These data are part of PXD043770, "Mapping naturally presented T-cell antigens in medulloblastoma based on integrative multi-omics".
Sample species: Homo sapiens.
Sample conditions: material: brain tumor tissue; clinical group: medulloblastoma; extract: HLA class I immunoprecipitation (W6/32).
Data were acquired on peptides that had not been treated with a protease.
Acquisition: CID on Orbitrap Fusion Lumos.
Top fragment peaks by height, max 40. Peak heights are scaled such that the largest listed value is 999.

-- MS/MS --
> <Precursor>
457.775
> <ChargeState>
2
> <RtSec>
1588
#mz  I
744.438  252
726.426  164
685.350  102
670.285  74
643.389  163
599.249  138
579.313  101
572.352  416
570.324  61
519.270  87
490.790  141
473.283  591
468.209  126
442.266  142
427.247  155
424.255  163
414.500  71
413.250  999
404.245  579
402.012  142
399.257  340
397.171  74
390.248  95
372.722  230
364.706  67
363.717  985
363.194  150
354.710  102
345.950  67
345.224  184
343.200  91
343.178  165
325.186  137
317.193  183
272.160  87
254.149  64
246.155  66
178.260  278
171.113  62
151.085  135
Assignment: VATAVQRVA
Conf.: 99%
PTMs: none | Formula: C39H71N13O12 | Intensity explained: 67% | Protein's organism: Homo sapiens | Neutral mass: 913.535 Da
Ions assigned: 345.224 (y3); 473.283 (y4); 572.352 (y5); 643.389 (y6); 744.438 (y7); 372.722 (y7^2+); 171.113 (b2); 272.160 (b3); 343.200 (b4); 442.266 (b5); 570.324 (b6); 726.426 (b7); 363.717 (b7^2+); 413.250 (b8^2+); 254.149 (b3-H2O); 325.186 (b4-H2O); 424.255 (b5-H2O); 354.710 (b7-H2O^2+); 404.245 (b8-H2O^2+)